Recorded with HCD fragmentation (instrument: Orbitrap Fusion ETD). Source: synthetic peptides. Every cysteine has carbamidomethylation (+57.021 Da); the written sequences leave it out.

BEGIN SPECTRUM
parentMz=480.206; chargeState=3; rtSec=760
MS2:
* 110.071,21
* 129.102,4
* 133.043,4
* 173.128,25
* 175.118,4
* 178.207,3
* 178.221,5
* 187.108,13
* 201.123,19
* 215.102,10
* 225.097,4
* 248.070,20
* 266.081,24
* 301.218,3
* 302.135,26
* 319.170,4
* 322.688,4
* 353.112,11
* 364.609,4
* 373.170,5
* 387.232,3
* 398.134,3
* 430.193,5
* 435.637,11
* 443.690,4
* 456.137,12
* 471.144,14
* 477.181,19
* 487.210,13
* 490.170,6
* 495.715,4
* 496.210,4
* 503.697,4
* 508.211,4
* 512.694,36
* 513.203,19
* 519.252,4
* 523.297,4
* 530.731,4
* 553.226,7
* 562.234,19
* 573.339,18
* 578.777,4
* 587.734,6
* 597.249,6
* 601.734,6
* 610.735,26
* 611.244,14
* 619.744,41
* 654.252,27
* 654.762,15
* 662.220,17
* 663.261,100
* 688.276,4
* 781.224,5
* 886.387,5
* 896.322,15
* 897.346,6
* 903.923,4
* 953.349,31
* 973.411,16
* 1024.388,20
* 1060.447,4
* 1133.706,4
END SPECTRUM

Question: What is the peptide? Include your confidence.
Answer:
  ISDVAGPHGDHSCS (confidence 99%)

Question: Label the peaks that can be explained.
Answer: 663.26 y13++, 619.74 y12++, 512.69 y10++, 953.35 y9, 654.25 y13-H2O++, 302.14 internal-SDV, 610.74 y12-H2O++, 173.13 a2, 266.08 y2, 110.07 imm H, 1024.39 y10, 248.07 y2-H2O, 477.18 y9++, 562.23 y11++, 201.12 b2, 513.20 y10++ 13C, 662.22 y6, 896.32 y8, 654.76 y13-H2O++ 13C, 611.24 y12-H2O++ 13C, 187.11 internal-DV-CO, 353.11 y3, 215.10 internal-DV, 553.23 y11-H2O++, 490.17 y4, 373.17 internal-SDVA, 133.04 imm C(cam), 503.70 y10-H2O++, 225.10 internal-HS

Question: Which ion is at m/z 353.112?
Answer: The signal at m/z 353.112 corresponds to y3, namely the last 3 residues (SCS), charge 1+.

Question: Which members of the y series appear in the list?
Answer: y2, y3, y4, y6, y8, y9, y10, y11, y12 and y13.

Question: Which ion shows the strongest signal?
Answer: m/z 663.261 is y13++: the last 13 residues (SDVAGPHGDHSCS), charge 2+.